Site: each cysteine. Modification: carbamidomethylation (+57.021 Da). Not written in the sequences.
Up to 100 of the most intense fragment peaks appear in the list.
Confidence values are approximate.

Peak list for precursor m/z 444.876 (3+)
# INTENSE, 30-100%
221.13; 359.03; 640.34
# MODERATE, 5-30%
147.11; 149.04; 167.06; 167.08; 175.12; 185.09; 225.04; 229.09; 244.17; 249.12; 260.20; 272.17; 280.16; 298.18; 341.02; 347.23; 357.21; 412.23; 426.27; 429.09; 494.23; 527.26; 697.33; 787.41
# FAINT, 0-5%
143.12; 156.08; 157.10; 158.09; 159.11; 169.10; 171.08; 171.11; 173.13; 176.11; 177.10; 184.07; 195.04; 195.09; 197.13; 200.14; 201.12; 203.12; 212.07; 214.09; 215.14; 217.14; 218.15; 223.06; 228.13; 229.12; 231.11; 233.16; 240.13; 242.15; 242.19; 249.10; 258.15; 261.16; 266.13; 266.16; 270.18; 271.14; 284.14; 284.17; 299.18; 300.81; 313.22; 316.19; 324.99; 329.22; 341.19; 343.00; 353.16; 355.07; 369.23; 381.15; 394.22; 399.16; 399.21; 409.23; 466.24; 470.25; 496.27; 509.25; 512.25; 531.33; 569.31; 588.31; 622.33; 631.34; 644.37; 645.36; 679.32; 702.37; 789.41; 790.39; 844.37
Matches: {"NNIFM(ox)SNSHPR": 0.90}
Mods: oxidation on M5 | Calculated monoisotopic mass: 1331.6041 Da | Share of listed intensity explained: 6% | Bond coverage: 5 of 10 | From protein: Myeloperoxidase (Mpo, A0A0G2K1A2) | Protein positions: 690-700 | Taxon: Rattus norvegicus | Stretches of unproven order: I3-M5, S6-S8
Peaks accounted for:
y1: 175.12
y2: 272.17
y3: 409.23
y6: 697.33
b2: 229.09
y1-17: 158.09
y6-18: 679.32
b2-17: 212.07
Likely co-fragmented peptide: TFLDAGHK/2 at m/z 444.73, with y1 147.11, b2 249.12, y2 284.17, y3 341.19, y4 412.23, y5 527.26, y6 640.34, y7 787.41

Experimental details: The sample was taken from Rattus norvegicus. Conditions of this sample: strain: Sprague-Dawley; material: liver; treatment: disulfiram; dose: 100 mg/kg body weight; medium: standard diet; time: 12 weeks. Proteins were subjected to digestion with trypsin. Spectra were acquired by HCD fragmentation; the instrument was Q Exactive.